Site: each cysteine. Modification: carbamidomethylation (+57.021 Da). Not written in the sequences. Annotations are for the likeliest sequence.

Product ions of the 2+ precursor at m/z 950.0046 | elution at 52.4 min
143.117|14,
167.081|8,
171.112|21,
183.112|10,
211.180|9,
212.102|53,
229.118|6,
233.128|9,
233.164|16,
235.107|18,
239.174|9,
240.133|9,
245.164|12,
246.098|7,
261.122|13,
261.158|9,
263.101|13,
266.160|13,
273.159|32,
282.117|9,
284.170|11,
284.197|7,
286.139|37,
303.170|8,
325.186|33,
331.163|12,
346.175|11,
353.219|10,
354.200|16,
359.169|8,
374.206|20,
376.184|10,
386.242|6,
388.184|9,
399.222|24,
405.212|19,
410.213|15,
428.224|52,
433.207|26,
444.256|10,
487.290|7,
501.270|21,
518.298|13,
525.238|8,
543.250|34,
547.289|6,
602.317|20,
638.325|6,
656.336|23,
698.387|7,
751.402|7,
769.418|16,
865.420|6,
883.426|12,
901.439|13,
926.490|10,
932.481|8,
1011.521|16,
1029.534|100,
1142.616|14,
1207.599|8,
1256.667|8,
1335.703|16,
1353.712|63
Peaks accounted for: 284.170 (y2) | 428.224 (y4) | 543.250 (y5) | 656.336 (y6) | 769.418 (y7) | 932.481 (y8) | 1029.534 (y9) | 1142.616 (y10) | 1256.667 (y11) | 1353.712 (y12) | 171.112 (b2) | 284.197 (b3) | 399.222 (b4) | 266.160 (y2-H2O) | 410.213 (y4-H2O) | 525.238 (y5-H2O) | 638.325 (y6-H2O) | 751.402 (y7-H2O) | 1011.521 (y9-H2O) | 1335.703 (y12-H2O) | 143.117 (a2) | 212.102 (int PN) | 229.118 (int LD) | 233.128 (int PY-CO) | 235.107 (int DF-CO) | 261.122 (int PY) | 263.101 (int DF) | 282.117 (int GSH) | 286.139 (int GLD) | 325.186 (int PNL) | 359.169 (int FPN) | 374.206 (int LPY) | 376.184 (int LDF) | 433.207 (int GLDF) | 487.290 (int LPYL) | 602.317 (int PYLID) | 698.387 (int PNLPYL)
Best hit: LGLDFPNLPYLIDGSHK
P(correct): 0.99
Mods: none
Chemical formula: C89H135N21O25
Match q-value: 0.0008
Neutral mass: 1897.995 Da
Residues the ladder does not order: L1-G2, G14-S15, H16-K17

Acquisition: Sample details: genotype: wild type. Proteolysis was carried out with trypsin. Fragmentation: HCD.